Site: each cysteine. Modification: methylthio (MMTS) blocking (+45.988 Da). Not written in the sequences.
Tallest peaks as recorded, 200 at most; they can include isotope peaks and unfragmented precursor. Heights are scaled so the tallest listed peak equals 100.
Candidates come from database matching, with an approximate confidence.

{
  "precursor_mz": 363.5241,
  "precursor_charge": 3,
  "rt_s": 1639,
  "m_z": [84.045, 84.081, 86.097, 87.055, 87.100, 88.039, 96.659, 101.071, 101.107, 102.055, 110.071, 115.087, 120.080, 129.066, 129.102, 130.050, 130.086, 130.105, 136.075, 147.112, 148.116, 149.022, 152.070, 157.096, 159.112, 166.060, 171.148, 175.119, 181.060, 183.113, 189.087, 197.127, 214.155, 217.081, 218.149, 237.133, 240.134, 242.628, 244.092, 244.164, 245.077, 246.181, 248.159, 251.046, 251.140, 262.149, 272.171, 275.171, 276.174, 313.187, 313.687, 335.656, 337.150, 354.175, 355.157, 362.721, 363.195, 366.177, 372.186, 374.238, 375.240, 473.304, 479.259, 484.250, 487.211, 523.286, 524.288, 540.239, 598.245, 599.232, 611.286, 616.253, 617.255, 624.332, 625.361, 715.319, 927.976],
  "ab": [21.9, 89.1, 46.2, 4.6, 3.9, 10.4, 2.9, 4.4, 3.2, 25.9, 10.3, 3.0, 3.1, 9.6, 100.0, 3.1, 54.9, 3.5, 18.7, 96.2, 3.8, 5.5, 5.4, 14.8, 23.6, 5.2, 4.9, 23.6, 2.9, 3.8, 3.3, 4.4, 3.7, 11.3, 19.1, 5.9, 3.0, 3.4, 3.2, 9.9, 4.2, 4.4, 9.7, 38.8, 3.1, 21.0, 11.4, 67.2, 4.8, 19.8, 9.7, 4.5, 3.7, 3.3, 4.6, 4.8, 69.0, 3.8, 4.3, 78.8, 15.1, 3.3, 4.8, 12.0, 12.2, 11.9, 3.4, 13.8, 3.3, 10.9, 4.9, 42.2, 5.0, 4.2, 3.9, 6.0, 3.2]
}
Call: DEKNEVVGAK
Reliability: 0.99
PTMs: none
Theoretical neutral mass: 1087.5510 Da
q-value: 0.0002
Order not shown by the fragments: D1-E2, K3-N4
Assignments: 147.112: y(1)+; 218.149: y(2)+; 275.171: y(3)+; 374.238: y(4)+; 473.304: y(5)+; 245.077: b(2)+; 487.211: b(4)+; 616.253: b(5)+; 715.319: b(6)+; 129.102: y(1)-H2O+; 130.086: y(1)-NH3+; 355.157: b(3)-H2O+; 598.245: b(5)-H2O+; 599.232: b(5)-NH3+; 88.039: a(1)+; 217.081: a(2)+; 354.175: int EKN-H2O; 372.186: int EKN; 84.045: E-H2O immonium; 84.081: K-NH3 immonium; 87.055: N immonium; 101.107: K immonium; 102.055: E immonium; 130.105: y(1)-H2O+ isotope; 148.116: y(1)+ isotope; 276.174: y(3)+ isotope; 375.240: y(4)+ isotope; 617.255: b(5)+ isotope

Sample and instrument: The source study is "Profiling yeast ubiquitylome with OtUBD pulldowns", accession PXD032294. Sample from Saccharomyces cerevisiae. Recorded for this sample: material: whole cell lysate, affinity pulldown eluate; medium: YPD; time: mid-exponential phase. The protease here was trypsin. The mass spectrometer used for acquisition was Q Exactive.